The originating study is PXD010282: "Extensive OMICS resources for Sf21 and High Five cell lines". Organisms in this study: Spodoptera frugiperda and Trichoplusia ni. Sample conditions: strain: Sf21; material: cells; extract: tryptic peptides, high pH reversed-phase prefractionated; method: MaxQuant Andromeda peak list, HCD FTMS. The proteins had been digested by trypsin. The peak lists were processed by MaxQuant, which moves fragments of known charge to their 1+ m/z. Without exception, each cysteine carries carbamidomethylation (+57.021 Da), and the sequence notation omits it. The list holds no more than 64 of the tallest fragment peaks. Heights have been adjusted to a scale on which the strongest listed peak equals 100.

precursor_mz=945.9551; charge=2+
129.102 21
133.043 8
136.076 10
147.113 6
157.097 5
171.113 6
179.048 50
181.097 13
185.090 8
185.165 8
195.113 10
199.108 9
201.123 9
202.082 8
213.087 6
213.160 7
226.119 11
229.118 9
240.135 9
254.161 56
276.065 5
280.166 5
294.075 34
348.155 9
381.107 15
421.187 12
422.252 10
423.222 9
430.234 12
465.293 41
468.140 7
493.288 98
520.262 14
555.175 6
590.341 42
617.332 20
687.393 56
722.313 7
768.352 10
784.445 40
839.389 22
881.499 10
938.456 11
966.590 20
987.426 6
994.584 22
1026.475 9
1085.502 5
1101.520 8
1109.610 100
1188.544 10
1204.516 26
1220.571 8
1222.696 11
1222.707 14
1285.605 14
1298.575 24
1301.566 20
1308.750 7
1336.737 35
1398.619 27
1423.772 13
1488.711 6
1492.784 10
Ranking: {"PRPAAPPPPIDLNSSSDC": 0.99}
Modified residues: only the fixed ones; Chemical formula: C80H127N23O28S; Monoisotopic mass: 1889.8942 Da; Precursor error: +0.8 ppm; Matched intensity: 73%; Order not shown by the fragments: P1-R2, P3-A4
Fragment assignments: 133.043 is C(cam) immonium | 179.048 is y1+ | 195.113 is internal PP | 201.123 is internal ID-CO | 202.082 is internal NS | 229.118 is internal ID | 240.135 is internal PAA | 254.161 is b2+ | 276.065 is y2-H2O+ | 294.075 is y2+ | 381.107 is y3+ | 422.252 is b4+ | 423.222 is internal PPID | 465.293 is a5+ | 468.140 is y4+ | 493.288 is b5+ | 555.175 is y5+ | 590.341 is b6+ | 617.332 is internal PPPPID | 687.393 is b7+ | 784.445 is b8+ | 881.499 is b9+ | 966.590 is a10+ | 994.584 is b10+ | 1109.610 is b11+ | 1204.516 is y11+ | 1222.696 is b12+ | 1301.566 is y12+ | 1308.750 is a13+ | 1336.737 is b13+ | 1398.619 is y13+ | 1423.772 is b14+ | 1492.784 is b15-H2O+